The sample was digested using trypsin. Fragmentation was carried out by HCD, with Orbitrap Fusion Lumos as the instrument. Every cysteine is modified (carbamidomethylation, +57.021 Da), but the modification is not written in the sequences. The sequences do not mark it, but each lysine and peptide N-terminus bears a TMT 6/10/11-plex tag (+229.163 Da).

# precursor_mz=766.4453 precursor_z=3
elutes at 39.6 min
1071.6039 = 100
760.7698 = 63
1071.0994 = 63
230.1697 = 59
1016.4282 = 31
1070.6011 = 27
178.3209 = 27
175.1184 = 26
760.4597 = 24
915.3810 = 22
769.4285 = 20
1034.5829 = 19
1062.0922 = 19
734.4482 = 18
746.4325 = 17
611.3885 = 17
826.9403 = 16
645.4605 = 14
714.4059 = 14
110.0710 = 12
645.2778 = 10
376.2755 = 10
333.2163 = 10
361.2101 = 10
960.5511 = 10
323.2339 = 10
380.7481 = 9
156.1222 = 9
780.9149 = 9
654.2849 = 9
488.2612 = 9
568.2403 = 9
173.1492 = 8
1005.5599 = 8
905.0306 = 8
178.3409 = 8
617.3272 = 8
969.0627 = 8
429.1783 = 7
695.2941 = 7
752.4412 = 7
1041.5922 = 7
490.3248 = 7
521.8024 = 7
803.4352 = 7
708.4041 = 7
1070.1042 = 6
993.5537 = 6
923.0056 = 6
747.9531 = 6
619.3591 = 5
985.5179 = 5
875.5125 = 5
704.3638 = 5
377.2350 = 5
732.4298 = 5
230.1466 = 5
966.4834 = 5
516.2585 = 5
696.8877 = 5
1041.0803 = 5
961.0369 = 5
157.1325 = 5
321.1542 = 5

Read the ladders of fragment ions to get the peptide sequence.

The precursor at m/z 766.4453, charge 3+, has a neutral mass of 2296.314 Da.

The y ions, taken from the C-terminus, build up from water plus a proton (19.018):
y1 175.1184: +156.1006 = R
y3 645.4605: +470.3421 = a gap, perhaps K(+229.16) + L/I
y5 875.5125: +230.0520 = maybe D + D
The whole peptide (MH+) lies 1421.81 above the last y ion, matching a gap, not read here

The b-ion series, read from the N-terminus, with a start of 1.007 (one proton):
b1 361.2101: +360.2028 = M with the terminal +229.16
b3 617.3272: +256.1171 = maybe Q + Q
b4 704.3638: +87.0366 = S
b5 803.4352: +99.0714 = V
b6 966.4834: +163.0482 = Y

Across the two ladders, b 966.4834 to the complement of y 875.5125: 456.33 = a gap, perhaps K(+229.16) + V

What the steps support is M[256.1171 Da]SVY[456.33 Da][230.0520 Da][470.3421 Da]R; they leave the rest open.

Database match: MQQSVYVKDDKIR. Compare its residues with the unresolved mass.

QQ weighs 256.117, for the gap of 256.1171.
VK[TMT6plex] weighs 456.326, for the gap of 456.33.
DD weighs 230.054, for the gap of 230.0520.
K[TMT6plex]I weighs 470.342, for the gap of 470.3421.
Peptide mass: 2296.318 Da (calculated).

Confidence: almost certain
Assigned peaks: y1 175.1184, tag ion 230.1697, y3++ 323.2339, a1 333.2163, b1 361.2101, y4++ 380.7481, b3 617.3272, y3 645.4605, b4 704.3638, y8++ 747.9531, parent-NH3+++ 760.7698, b9++ 769.4285, b5 803.4352, b10++ 826.9403, y5 875.5125, y11++ 905.0306, y12-NH3++ 960.5511, b6 966.4834, y12++ 969.0627, b11++ 1005.5599, b12++ 1062.0922